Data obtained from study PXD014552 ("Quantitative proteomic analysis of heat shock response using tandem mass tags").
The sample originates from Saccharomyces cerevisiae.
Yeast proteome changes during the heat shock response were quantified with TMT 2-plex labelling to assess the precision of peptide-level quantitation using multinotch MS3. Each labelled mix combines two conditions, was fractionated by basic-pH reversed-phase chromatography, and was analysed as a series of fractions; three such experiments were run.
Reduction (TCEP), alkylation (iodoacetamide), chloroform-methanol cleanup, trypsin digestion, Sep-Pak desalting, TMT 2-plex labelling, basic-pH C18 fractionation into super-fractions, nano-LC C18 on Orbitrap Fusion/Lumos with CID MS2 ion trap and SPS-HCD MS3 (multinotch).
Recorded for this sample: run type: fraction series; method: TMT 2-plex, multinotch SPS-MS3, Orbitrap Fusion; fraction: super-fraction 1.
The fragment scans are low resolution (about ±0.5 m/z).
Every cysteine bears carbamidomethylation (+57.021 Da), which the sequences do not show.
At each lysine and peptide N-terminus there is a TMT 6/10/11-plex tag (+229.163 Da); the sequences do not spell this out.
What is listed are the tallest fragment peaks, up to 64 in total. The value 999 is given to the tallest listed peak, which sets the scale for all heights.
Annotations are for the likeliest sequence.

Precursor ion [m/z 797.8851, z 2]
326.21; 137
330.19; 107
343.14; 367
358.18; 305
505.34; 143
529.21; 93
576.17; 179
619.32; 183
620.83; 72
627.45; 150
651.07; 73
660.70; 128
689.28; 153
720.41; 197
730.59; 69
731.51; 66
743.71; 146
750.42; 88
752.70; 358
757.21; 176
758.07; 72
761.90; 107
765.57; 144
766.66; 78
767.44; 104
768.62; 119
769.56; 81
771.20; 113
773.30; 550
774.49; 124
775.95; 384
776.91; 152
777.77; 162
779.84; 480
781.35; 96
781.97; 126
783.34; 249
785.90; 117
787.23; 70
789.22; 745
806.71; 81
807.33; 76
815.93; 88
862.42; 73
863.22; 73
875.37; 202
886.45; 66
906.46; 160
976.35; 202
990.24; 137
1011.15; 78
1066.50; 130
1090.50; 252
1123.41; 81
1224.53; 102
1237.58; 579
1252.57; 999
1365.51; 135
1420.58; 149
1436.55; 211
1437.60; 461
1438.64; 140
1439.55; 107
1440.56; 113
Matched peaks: 326.21 = y3-NH3, 330.19 = a1, 343.14 = y3, 358.18 = b1, 505.34 = b2, 529.21 = y5, 619.32 = b3, 689.28 = y6, 720.41 = b4, 789.22 = prec-H2O^2, 875.37 = y7, 906.46 = b5, 976.35 = y8, 1066.50 = b6, 1090.50 = y9, 1123.41 = b7, 1224.53 = a8, 1237.58 = y10, 1252.57 = b8, 1420.58 = b10
First choice: QFNTWCGEPAR, high, 99%
Calculated mass: 1593.7561 Da
Intensity explained: 44%
Cleavages seen: 9 of 10
Protein match: 4-aminobutyrate aminotransferase (UGA1, P17649)
Protein positions: 348-358
Measured neutral mass: 1593.756 Da